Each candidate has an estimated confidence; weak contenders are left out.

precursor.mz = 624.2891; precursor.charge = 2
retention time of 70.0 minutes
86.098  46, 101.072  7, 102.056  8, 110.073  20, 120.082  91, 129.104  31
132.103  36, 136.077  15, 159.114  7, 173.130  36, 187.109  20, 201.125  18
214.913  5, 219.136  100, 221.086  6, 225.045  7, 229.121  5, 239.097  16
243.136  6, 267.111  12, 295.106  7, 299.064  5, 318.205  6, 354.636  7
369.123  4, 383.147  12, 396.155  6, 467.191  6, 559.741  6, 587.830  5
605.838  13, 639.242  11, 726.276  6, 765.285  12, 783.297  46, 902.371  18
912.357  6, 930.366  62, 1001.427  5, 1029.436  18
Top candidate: HEEAGDSGFVSL
P(correct): 99%
Modifications: none | Calculated monoisotopic mass: 1246.5466 Da | Matched intensity: 76% | Cleavages seen: 9 of 11 | From protein: Peroxisome proliferator-activated receptor gamma coactivator-related protein 1 (PPRC1, Q5VV67) | Residues: 55-66 | Measured neutral mass: 1246.564 Da
Fragment matches:
y2: 219.14
imm(F): 120.08
b9: 930.37
b8: 783.30
imm(L/I): 86.10
y1: 132.10
VS internal: 187.11
imm(H): 110.07
a9: 902.37
y2-H2O: 201.13
b10: 1029.44
b8-H2O: 765.29
b8-H2O 2+: 383.15
b2: 267.11
b6: 639.24
imm(E): 102.06
VS-CO internal: 159.11
b7-H2O 2+: 354.64
b3: 396.16
b4: 467.19
b9-H2O: 912.36
y3: 318.21
b7: 726.28

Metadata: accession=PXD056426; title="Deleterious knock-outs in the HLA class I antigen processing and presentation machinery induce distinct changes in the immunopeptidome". Organism of origin: Homo sapiens. Sample conditions: strain: HAP1; material: cultured cells; extract: HLA class I immunopeptides (W6/32 immunoprecipitation). Peptides analyzed as is, no protease digest. MS/MS on Q Exactive HF, fragmentation by HCD.